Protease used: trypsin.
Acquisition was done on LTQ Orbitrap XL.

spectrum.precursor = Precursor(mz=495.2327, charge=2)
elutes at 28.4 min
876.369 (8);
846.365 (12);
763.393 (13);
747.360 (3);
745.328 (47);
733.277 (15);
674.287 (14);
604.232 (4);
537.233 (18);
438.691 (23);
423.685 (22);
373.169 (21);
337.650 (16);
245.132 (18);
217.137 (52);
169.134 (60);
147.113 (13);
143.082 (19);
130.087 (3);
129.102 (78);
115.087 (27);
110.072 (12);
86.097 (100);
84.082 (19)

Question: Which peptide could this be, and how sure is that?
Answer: LMAHC(+57.02)TEK (99%)

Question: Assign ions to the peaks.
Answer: 147.113 -> y1 | 537.233 -> y4 | 674.287 -> y5 | 337.650 -> y5++ | 745.328 -> y6 | 373.169 -> y6++ | 876.369 -> y7 | 438.691 -> y7++ | 245.132 -> b2 | 129.102 -> y1-H2O | 130.087 -> y1-NH3 | 217.137 -> a2 | 84.082 -> K-NH3 immonium | 86.097 -> L/I immonium | 110.072 -> H immonium

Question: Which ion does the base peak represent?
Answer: The peak at m/z 86.097 comes from L/I immonium, that is, the immonium ion of leucine or isoleucine.

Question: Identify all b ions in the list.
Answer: b2.